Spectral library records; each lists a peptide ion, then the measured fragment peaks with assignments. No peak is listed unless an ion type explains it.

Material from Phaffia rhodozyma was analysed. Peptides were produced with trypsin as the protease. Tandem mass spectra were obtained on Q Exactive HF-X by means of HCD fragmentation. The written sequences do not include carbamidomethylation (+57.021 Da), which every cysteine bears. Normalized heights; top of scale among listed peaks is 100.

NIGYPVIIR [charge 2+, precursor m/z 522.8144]
136.0757 10 imm(Y)
169.1334 3 internal-PV-CO
175.1189 12 y1
197.1288 4 internal-PV
200.1393 97 a2
211.1074 4 b2-NH3
228.1342 43 b2
268.1291 3 b3-NH3
285.1555 15 b3
288.2031 2 y2
299.2075 6 y5++
310.2126 4 internal-PVI
318.1445 2 internal-GYP
384.2603 2 y3-NH3
401.2874 2 y3
417.2131 2 internal-GYPV
500.3549 2 y4
580.3799 4 y5-NH3
597.4080 57 y5
760.4705 12 y6
800.4642 2 y7-NH3
817.4925 100 y7
Conf.: 99%

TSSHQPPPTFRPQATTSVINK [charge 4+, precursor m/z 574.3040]
110.0714 22 imm(H)
120.0809 43 imm(F)
129.1023 66 y1-H2O
130.0862 20 y1-NH3
131.0811 21 y2++
147.1127 45 y1
161.0920 69 a2
171.0763 39 b2-H2O
189.0869 90 b2
244.1289 26 y2-NH3
261.1558 64 y2
271.1226 19 b5++
319.6479 33 b6++
353.1564 20 internal-SHQ
368.1732 21 b7++
374.2398 27 y3
413.1772 18 b4
440.1875 22 internal-SSHQ
541.2362 100 b5
638.2880 36 b6
681.3810 18 y12++
731.9011 30 y13++
771.4249 41 y14-H2O++
780.4309 77 y14++
828.9559 25 y15++
868.4758 27 y16-H2O++
877.4788 31 y16++
Conf.: 99%

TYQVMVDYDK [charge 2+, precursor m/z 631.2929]
129.1022 10 y1-H2O
130.0864 4 y1-NH3
136.0756 20 imm(Y)
147.1126 8 y1
200.1391 8 internal-QV-CO
203.1210 5 internal-VM-CO
228.1341 8 internal-QV
231.1158 5 internal-VM
237.1231 100 a2
244.1290 3 y2-H2O
262.1394 10 y2
265.1180 16 b2
279.0970 3 internal-DY
292.1287 9 internal-YQ
346.1424 6 internal-MVD
359.1736 3 internal-QVM
393.1763 12 b3
425.2026 16 y3
445.2113 2 internal-VMVD
490.2309 12 y8-H2O++
492.2449 3 b4
493.1917 3 internal-VDYD
540.2296 19 y4
639.2982 15 y5
770.3381 27 y6
869.4060 24 y7
979.4539 4 y8-H2O
980.4381 16 y8-NH3
997.4644 13 y8
Conf.: 99%

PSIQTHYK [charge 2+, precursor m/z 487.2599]
110.0715 71 imm(H)
129.1023 84 y1-H2O
130.0862 23 y1-NH3
136.0757 33 imm(Y)
147.1127 50 y1
157.0971 81 a2
167.0815 21 b2-H2O
173.1284 68 internal-SI-CO
185.0920 72 b2
201.1236 16 internal-SI
239.1135 12 internal-TH
301.1296 14 internal-HY
310.1752 37 y2
332.6739 10 b6++
402.1781 12 internal-THY
447.2349 29 y3
548.2822 35 y4
658.3336 17 y5-H2O
659.3127 18 y5-NH3
664.3417 18 b6
676.3407 35 y5
789.4246 55 y6
876.4575 100 y7
Conf.: 99%

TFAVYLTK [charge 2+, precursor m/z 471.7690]
120.0808 27 imm(F)
129.1023 8 y1-H2O
130.0864 3 y1-NH3
136.0755 11 imm(Y)
143.1179 6 internal-AV-CO
147.1126 9 y1
171.1127 3 internal-AV
187.1440 3 internal-LT-CO
191.1177 3 internal-FA-CO
215.1389 2 internal-LT
219.1127 2 internal-FA
221.1283 100 a2
230.1501 3 y2-H2O
248.1601 15 y2
249.1231 14 b2
263.1384 2 internal-VY
302.1491 2 b3-H2O
320.1601 3 b3
334.1757 19 internal-AVY
361.2436 7 y3
378.2016 3 internal-YLT
447.2588 4 internal-AVYL
524.3077 11 y4
623.3755 9 y5
676.4021 3 y6-H2O
694.4127 41 y6
841.4766 4 y7
Conf.: 99%